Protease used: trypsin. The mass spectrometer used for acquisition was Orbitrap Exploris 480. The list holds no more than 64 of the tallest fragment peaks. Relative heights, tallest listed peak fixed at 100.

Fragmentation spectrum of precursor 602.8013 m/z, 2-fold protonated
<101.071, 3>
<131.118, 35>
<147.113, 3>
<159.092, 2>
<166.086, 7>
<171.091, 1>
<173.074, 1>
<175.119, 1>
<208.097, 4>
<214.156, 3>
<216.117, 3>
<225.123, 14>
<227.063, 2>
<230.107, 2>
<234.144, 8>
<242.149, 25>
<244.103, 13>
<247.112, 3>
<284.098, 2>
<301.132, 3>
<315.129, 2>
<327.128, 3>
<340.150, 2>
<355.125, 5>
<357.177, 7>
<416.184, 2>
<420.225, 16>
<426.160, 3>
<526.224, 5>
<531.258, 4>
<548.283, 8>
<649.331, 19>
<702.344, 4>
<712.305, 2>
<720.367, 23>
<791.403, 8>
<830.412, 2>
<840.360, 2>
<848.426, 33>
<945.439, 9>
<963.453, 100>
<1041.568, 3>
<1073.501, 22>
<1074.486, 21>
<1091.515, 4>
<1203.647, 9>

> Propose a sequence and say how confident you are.
1) LQDGAATQWSK | very high

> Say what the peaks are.
147.113 → y1+
234.144 → y2+
420.225 → y3+
548.283 → y4+
649.331 → y5+
720.367 → y6+
791.403 → y7+
848.426 → y8+
963.453 → y9+
1091.515 → y10+
242.149 → b2+
357.177 → b3+
531.258 → y4-NH3+
830.412 → y8-H2O+
945.439 → y9-H2O+
1073.501 → y10-H2O+
1074.486 → y10-NH3+
225.123 → b2-NH3+
340.150 → b3-NH3+
214.156 → a2+
315.129 → internal DGAA
101.071 → immonium Q
159.092 → immonium W

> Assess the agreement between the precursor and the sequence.
The deviation from the calculated m/z of 602.8015 is -0.3 ppm.